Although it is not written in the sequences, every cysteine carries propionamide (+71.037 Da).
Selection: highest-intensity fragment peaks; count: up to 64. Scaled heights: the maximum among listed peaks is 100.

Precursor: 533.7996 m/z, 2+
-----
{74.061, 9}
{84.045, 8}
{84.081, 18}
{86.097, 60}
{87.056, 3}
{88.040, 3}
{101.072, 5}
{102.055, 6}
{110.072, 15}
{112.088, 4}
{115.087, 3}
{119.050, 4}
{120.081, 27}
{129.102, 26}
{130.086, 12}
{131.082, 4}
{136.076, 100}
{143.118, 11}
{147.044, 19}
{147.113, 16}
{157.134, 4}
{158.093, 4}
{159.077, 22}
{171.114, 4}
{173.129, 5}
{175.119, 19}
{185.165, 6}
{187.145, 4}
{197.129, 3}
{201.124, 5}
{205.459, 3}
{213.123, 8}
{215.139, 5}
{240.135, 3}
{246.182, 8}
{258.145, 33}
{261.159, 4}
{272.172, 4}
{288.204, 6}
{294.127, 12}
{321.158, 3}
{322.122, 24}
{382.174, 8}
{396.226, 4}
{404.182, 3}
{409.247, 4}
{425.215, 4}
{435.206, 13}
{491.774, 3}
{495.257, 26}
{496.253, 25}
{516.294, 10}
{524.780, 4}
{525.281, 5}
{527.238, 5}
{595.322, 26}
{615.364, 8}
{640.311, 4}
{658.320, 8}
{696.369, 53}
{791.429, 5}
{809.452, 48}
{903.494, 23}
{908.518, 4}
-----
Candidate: TGVLTVASYR
ID confidence: almost certain
Formula: C47H79N13O15
Calculated monoisotopic mass: 1065.5819 Da
Share of listed intensity explained: 56%
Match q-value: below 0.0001
From protein: Prolyl 4-hydroxylase subunit alpha-2 (P4HA2, O15460)
Location: 371-380
Protein's organism: Homo sapiens
Order not fixed by the main ion series: T1-G2, S8-Y9
Peak identities: {"175.12": "y1 +R", "425.22": "y3 +SY", "496.25": "y4 +A", "595.32": "y5 +V", "696.37": "y6 +T", "809.45": "y7 +L", "908.52": "y8 +V", "159.08": "b2 +TG", "258.15": "b3 +V", "158.09": "y1-NH3", "321.16": "y2-NH3", "396.23": "y7-H2O++", "240.14": "b3-H2O", "74.06": "a1", "131.08": "a2", "525.28": "precursor-NH3++", "143.12": "int(VA-CO)", "171.11": "int(VA)", "173.13": "int(TV-CO)", "187.15": "int(LT-CO)", "197.13": "int(LT-H2O)", "201.12": "int(TV)", "215.14": "int(LT)", "86.10": "L/I immonium", "112.09": "R-NH3 immonium", "136.08": "Y immonium"}

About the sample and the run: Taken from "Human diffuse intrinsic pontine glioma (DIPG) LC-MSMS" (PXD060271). The material is from Homo sapiens. The digesting enzyme was trypsin. Instrument used: Q Exactive HF. Fragmentation used: HCD.